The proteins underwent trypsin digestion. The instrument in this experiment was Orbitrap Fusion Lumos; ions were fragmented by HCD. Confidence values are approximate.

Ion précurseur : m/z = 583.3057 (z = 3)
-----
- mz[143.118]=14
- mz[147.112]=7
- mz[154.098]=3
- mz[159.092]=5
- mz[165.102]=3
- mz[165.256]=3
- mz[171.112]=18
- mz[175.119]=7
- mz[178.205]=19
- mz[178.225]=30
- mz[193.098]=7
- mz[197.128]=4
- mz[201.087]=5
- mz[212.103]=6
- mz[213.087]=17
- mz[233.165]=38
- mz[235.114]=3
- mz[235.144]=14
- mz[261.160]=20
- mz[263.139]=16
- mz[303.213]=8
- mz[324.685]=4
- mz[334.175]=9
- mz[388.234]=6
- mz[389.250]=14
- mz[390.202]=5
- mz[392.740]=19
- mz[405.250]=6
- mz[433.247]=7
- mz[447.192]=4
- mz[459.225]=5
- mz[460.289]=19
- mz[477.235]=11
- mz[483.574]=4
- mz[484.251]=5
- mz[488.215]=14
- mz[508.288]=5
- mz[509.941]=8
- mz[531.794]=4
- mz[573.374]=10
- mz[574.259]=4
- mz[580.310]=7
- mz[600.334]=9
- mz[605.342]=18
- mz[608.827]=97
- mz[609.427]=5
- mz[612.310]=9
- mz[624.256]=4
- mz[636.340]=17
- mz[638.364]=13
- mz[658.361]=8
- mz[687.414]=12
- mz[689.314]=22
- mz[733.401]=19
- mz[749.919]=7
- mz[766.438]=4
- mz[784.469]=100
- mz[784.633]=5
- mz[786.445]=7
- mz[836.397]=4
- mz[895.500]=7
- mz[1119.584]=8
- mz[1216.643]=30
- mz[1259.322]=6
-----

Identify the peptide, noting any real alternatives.
FLESPDFQPNIAK[GG]K (99%)

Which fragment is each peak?
y6+ = 784.47 | a2+ = 233.17 | b6+ = 689.31 | b2+ = 261.16 | y3+ = 460.29 | y6++ = 392.74 | y10++ = 636.34 | y2+ = 389.25 | int PDFQ = 488.22 | int PNIAK[GG] = 638.36 | y5+ = 687.41 | b4+ = 477.24 | y4+ = 573.37 | y1+ = 147.11 | y7-NH3+ = 895.50 | b4-H2O+ = 459.23 | b3+ = 390.20

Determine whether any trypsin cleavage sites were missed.
None present.

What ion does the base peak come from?
Peak at m/z 784.469, assigned y6+: the last 6 residues (PNIAKK), charge 1+.

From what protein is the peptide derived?
Serine/threonine-protein phosphatase 2A 56 kDa regulatory subunit delta isoform (PPP2R5D, Q14738), residues 220 to 233; the same sequence is also encoded elsewhere (other genes: 1).

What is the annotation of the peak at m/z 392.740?
Identity of m/z 392.740: y6++ - the last 6 residues (PNIAKK), charge 2+.